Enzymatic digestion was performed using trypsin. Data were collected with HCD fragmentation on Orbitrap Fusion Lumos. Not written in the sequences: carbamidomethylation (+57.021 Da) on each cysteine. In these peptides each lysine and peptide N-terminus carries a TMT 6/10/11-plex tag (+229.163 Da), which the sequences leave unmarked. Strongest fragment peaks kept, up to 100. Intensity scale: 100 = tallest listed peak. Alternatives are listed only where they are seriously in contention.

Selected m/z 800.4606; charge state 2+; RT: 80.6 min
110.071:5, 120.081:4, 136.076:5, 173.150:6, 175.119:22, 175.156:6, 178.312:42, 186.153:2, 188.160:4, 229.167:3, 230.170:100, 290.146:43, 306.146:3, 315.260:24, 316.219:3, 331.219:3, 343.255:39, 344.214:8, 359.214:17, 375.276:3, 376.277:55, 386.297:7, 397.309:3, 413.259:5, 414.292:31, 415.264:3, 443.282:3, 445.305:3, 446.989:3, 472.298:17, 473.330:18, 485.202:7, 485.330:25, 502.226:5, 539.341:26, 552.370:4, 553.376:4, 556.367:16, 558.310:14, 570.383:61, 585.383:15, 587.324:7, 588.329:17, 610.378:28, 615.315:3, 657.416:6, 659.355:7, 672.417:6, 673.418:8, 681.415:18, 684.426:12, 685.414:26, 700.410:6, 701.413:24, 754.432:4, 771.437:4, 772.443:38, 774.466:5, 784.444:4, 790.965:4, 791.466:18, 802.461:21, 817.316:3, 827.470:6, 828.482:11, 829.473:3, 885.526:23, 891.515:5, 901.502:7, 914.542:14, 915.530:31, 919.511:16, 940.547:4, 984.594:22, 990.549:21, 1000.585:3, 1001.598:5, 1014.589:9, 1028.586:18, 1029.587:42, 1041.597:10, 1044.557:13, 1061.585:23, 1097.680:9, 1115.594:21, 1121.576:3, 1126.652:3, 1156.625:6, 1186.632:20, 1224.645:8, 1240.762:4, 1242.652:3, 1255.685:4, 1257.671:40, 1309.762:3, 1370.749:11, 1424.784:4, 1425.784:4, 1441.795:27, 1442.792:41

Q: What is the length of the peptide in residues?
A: Residues: 11.

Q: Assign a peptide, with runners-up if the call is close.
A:
1. IAAAESFAAYK (0.99)

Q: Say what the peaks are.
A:
120.08  immonium F
136.08  immonium Y
230.17  intact tag
306.15  int SFA
315.26  a1
343.26  b1
376.28  y1
386.30  a2
414.29  b2
485.33  b3
539.34  y2
556.37  b4
610.38  y3
657.42  a5
681.42  y4
685.41  b5
754.43  b6-H2O
772.44  b6
828.48  y5
891.52  a7
901.50  b7-H2O
919.51  b7
990.55  b8
1044.56  y7
1061.59  b9
1115.59  y8
1186.63  y9
1224.65  b10
1257.67  y10

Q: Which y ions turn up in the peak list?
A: y1, y2, y3, y4, y5, y7, y8, y9 and y10.

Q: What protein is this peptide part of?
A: Endochitinase At2g43610 (At2g43610, O22842), residues 120 to 130; the same sequence is also encoded elsewhere (other genes: 3).